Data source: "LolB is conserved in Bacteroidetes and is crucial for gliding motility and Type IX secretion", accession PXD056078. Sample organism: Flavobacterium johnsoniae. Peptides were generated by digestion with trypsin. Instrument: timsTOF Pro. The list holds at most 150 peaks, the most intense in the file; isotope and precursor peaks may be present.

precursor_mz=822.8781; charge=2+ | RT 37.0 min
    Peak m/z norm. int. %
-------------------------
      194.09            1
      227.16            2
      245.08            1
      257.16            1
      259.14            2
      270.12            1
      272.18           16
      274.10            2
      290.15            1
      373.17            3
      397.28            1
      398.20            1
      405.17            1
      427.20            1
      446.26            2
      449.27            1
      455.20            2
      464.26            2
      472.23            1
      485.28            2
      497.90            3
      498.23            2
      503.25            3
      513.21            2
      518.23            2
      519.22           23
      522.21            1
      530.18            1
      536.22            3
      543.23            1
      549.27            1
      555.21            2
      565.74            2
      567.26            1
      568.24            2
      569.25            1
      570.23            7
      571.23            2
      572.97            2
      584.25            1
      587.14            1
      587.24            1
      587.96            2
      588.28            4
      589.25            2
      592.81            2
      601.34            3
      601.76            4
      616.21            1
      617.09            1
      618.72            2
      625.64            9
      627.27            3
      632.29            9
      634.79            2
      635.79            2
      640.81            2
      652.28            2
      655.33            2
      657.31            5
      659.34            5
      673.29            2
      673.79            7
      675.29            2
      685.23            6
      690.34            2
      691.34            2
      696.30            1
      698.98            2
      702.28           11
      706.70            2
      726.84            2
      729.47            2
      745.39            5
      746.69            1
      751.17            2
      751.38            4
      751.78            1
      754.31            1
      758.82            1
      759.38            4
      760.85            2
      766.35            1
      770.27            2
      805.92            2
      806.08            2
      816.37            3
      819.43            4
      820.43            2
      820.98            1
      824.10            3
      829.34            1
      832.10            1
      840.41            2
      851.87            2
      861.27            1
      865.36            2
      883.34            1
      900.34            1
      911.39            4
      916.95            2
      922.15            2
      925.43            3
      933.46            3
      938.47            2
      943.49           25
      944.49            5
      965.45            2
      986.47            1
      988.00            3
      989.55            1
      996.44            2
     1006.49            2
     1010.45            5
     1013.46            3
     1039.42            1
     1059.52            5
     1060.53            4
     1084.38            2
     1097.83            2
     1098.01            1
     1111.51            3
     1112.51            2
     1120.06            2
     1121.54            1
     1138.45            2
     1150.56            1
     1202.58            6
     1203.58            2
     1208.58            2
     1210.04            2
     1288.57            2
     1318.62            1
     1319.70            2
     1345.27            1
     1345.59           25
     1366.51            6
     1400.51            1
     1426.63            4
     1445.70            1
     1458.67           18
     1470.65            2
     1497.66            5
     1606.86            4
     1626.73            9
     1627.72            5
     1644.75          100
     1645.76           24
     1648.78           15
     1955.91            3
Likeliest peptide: WIGDDDPTLINDDR, probability 0.99
Calculated mass: 1643.7427 Da; Precursor mass error: -0.7 ppm; Bonds covered: 12 of 13; Species: Flavobacterium johnsoniae; Neutral mass: 1643.742 Da
Ions assigned: 272.18 -> a2+ | 290.15 -> y2+ | 405.17 -> y3+ | 472.23 -> b4+ | 519.22 -> y4+ | 587.24 -> b5+ | 632.29 -> y5+ | 673.29 -> y12++ | 702.28 -> b6+ | 745.39 -> y6+ | 943.49 -> y8+ | 944.49 -> y8+ M+1 | 1013.46 -> b9+ | 1288.57 -> y11+ | 1345.59 -> y12+ | 1458.67 -> y13+ | 1470.65 -> b13+ | 1644.75 -> parent+ | 1645.76 -> parent+ M+1